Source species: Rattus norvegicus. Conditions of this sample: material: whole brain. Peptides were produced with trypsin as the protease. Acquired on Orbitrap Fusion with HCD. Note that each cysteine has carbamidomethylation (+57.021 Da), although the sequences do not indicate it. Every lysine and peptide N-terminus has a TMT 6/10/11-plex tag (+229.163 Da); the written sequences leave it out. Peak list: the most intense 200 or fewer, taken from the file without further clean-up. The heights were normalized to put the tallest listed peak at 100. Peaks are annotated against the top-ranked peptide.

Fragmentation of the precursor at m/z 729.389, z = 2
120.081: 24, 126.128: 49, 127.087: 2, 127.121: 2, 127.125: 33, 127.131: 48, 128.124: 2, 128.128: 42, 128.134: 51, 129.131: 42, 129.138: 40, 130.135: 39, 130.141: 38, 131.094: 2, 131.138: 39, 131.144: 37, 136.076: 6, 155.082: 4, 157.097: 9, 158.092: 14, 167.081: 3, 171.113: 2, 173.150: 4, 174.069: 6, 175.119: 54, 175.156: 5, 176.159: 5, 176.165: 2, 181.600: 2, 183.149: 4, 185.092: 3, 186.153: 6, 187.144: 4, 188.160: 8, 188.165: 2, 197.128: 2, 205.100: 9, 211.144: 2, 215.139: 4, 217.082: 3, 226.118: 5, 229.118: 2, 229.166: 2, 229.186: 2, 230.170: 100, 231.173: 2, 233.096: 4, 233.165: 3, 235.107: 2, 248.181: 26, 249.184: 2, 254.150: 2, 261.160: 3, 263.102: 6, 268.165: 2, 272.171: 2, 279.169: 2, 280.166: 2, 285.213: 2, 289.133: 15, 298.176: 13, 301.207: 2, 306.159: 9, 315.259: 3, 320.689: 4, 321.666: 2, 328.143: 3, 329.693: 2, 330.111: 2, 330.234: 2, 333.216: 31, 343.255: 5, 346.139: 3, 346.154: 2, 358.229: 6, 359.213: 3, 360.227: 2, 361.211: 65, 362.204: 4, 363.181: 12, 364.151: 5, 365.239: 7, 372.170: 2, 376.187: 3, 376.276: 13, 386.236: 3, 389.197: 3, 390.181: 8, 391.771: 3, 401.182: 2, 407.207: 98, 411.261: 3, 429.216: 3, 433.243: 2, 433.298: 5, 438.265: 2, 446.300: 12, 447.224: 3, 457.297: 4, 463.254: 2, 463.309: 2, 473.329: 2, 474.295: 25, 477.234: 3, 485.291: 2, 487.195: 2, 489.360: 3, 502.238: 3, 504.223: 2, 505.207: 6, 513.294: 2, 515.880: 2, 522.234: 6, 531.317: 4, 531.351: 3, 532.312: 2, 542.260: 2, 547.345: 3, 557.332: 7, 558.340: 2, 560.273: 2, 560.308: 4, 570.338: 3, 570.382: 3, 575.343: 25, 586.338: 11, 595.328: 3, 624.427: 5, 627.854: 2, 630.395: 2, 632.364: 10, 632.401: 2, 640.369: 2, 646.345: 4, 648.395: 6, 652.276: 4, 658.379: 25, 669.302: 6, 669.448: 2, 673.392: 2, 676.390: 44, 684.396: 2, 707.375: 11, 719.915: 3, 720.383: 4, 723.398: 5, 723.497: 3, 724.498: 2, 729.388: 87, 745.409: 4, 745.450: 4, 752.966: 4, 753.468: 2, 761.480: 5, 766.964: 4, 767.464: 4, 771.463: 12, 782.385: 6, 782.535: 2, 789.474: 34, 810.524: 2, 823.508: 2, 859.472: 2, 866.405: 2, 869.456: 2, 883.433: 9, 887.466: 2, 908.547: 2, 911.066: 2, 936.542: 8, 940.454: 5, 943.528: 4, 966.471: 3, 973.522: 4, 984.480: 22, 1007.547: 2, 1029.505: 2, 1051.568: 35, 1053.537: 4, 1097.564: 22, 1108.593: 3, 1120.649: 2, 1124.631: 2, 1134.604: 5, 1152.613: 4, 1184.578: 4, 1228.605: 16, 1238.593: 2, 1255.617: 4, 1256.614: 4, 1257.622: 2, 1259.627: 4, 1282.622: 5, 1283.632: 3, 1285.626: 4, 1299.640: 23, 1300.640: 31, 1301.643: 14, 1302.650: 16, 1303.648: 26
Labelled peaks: Imm-F at 120.081, reporter ion at 126.128, reporter ion at 127.121, reporter ion at 127.125, reporter ion at 127.131, reporter ion at 128.124, reporter ion at 128.128, reporter ion at 128.134, reporter ion at 129.131, reporter ion at 129.138, reporter ion at 130.135, reporter ion at 130.141, reporter ion at 131.138, reporter ion at 131.144, y1-NH3 at 158.092, y1 at 175.119, internal-IT-CO at 187.144, internal-IT-H2O at 197.128, internal-TM-CO at 205.100, internal-IT at 215.139, internal-DT at 217.082, cleaved tag at 230.170, cleaved tag iso1 at 231.173, internal-TM at 233.096, internal-LF-CO at 233.165, internal-FD-CO at 235.107, internal-LF at 261.160, internal-FD at 263.102, y2-NH3 at 289.133, y2 at 306.159, a1 at 333.216, internal-FDT-H2O at 346.139, b1 at 361.211, internal-FDT at 364.151, internal-LFD at 376.187, y3-H2O at 389.197, y3-NH3 at 390.181, y3 at 407.207, a2 at 446.300, internal-TTLF at 463.254, b2 at 474.295, internal-TLFD at 477.234, y4-H2O at 504.223, y4-NH3 at 505.207, y4 at 522.234, a3 at 547.345, b3-H2O at 557.332, b3-H2O iso1 at 558.340, b3 at 575.343, a4 at 648.395, y5-NH3 at 652.276, b4-H2O at 658.379, y5 at 669.302, b4 at 676.390, parent-H2O 2+ at 720.383, parent 2+ at 729.388, a5 at 761.480, b5-H2O at 771.463, y6 at 782.385, b5 at 789.474, y7-NH3 at 866.405, y7 at 883.433, a6 at 908.547, b6 at 936.542, y8-H2O at 966.471, y8 at 984.480, b7 at 1051.568, y9 at 1097.564, b8-H2O at 1134.604, b8 at 1152.613
Candidates, best first:
  MITTLFDTMR	secure
Mods: only the fixed ones; Share of listed intensity explained: 71%; Backbone bonds with an ion: 9 of 9; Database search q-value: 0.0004; Measured neutral mass: 1456.763 Da; Residues the ladder does not order: none